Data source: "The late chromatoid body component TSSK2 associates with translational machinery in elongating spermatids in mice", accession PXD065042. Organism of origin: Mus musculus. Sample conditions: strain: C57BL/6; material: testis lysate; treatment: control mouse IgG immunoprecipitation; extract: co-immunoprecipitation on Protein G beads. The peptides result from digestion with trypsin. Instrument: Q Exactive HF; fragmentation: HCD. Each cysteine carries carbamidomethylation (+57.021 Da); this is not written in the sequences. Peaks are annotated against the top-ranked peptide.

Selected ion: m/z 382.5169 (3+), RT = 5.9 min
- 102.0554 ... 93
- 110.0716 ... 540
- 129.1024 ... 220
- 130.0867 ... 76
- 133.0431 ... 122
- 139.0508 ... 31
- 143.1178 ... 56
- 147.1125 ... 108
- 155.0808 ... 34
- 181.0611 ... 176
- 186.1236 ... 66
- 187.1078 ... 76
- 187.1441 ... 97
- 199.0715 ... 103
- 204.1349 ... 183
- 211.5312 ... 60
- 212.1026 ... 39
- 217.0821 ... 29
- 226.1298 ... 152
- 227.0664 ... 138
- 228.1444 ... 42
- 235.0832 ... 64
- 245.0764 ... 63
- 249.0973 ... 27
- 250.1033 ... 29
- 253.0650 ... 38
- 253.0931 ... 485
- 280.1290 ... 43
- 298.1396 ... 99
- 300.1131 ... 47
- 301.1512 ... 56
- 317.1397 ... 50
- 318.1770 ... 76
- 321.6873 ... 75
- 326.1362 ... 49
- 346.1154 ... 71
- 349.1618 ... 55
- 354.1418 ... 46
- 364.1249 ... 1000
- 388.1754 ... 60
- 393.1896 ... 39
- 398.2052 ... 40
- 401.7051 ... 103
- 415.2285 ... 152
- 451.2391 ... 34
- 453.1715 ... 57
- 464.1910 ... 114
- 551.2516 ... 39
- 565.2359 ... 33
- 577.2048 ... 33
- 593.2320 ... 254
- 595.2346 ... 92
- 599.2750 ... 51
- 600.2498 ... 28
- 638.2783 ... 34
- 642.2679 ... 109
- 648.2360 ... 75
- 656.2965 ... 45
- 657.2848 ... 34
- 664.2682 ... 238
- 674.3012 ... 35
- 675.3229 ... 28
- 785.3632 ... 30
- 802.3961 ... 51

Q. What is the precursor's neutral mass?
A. The value is 1144.529 Da, the product of (m/z − 1.00728) and 3.

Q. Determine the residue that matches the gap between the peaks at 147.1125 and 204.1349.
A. That is a gap of 57.0224, so it matches glycine (G) (residue mass 57.0215).

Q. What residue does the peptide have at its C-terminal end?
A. Lysine, written K.

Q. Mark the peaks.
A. y1 +K 147.1125; y2 +G 204.1349; y3 +N 318.1770; y4 +P 415.2285; y6++ +RA 321.6873; y7 +C 802.3961; y7++ 401.7051; y8++ +V 451.2391; b2 +ED 245.0764; y1-H2O 129.1024; y1-NH3 130.0867; y2-H2O 186.1236; y2-NH3 187.1078; y3-NH3 301.1512; y4-NH3 398.2052; y7-NH3 785.3632; y7-NH3++ 393.1896; b2-H2O 227.0664; b3-H2O 326.1362; b5-H2O 642.2679; a1 102.0554; a2 217.0821; internal CRA 388.1754; C(cam) immonium 133.0431

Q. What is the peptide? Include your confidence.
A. EDVCRAPNGK
Est. probability: 99%

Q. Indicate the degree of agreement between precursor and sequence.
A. The error is -0.6 ppm, given a calculated m/z of 382.5171.

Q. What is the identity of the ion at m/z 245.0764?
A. m/z 245.0764 is due to b2, that is, the first 2 residues (ED), charge 1+.

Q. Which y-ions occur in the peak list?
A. y1, y2, y3, y4, y6, y7 and y8.

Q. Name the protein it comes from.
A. Complement C1q subcomponent subunit A (C1qa, P98086), residues 23 to 32.